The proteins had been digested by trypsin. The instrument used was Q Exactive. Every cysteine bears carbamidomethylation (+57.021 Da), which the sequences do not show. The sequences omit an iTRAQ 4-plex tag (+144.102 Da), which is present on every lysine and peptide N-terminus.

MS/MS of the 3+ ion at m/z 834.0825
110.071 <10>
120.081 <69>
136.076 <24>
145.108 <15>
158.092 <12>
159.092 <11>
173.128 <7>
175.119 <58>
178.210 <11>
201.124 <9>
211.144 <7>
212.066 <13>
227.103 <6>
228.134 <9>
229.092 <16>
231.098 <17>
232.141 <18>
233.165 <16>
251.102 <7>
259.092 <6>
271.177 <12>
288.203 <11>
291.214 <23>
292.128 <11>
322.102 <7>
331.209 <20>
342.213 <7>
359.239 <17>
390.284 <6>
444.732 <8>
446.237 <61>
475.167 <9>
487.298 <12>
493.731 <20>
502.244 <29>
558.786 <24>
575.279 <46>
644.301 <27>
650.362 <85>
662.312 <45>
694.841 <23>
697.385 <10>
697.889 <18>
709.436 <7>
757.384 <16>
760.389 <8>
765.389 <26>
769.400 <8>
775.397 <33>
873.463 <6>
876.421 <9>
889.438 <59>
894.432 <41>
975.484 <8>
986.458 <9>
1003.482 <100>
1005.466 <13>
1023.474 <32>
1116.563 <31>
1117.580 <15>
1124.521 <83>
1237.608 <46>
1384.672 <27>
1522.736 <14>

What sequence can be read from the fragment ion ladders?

Given a precursor m/z of 834.0825 and a charge of 3+, the neutral mass equals 2499.226 Da.

Start at 19.018 (water plus a proton) and follow the y series from the C-terminus:
y1 175.119: +156.101 = R
y2 288.203: +113.084 = L/I
y3 359.239: +71.036 = A
y4 487.298: +128.059 = Q
y5 650.362: +163.064 = Y
y6 765.389: +115.027 = D
y7 894.432: +129.043 = E
y8 1023.474: +129.042 = E
y9 1124.521: +101.047 = T
y10 1237.608: +113.087 = L/I
y11 1384.672: +147.064 = F
Going from the last y ion to the whole peptide (MH+): 1115.56 = a gap, left open

The b-ion series, read from the N-terminus, with a start of 1.007 (one proton):
b1 232.141: +231.134 = S with the terminal +144.10
b2 331.209: +99.068 = V
b3 446.237: +115.028 = a mass that would fit D
b4 575.279: +129.042 = E
b5 662.312: +87.033 = S
b6 775.397: +113.085 = L/I
b7 889.438: +114.041 = N
b8 1003.482: +114.044 = N
b9 1116.563: +113.081 = L/I

Reading, N- to C-terminus: SV<gap 115.028>ESLNNLFLTEEDYQALR (unresolved stretches are given as masses). Read L as L or I.

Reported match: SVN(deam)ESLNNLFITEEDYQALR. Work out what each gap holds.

N(deam) accounts for the 115.028 gap (calc. 115.027).
Total: 2499.225 Da calculated, 2499.226 Da from the precursor.

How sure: 99%
Fragment ions:
mz,ion
120.081,imm. F
136.076,imm. Y
145.108,whole tag
158.092,y1-NH3
173.128,internal-SL-CO
175.119,y1
201.124,internal-SL
228.134,internal-LN
229.092,internal-NN
231.098,internal-TE
232.141,b1
259.092,internal-EE
271.177,y2-NH3
288.203,y2
292.128,internal-YQ
331.209,b2
342.213,y3-NH3
359.239,y3
446.237,b3
475.167,internal-TEED
487.298,y4
575.279,b4
644.301,b5-H2O
650.362,y5
662.312,b5
757.384,b6-H2O
765.389,y6
775.397,b6
876.421,y7-H2O
889.438,b7
894.432,y7
975.484,a8
986.458,b8-NH3
1003.482,b8
1005.466,y8-H2O
1023.474,y8
1116.563,b9
1124.521,y9
1237.608,y10
1384.672,y11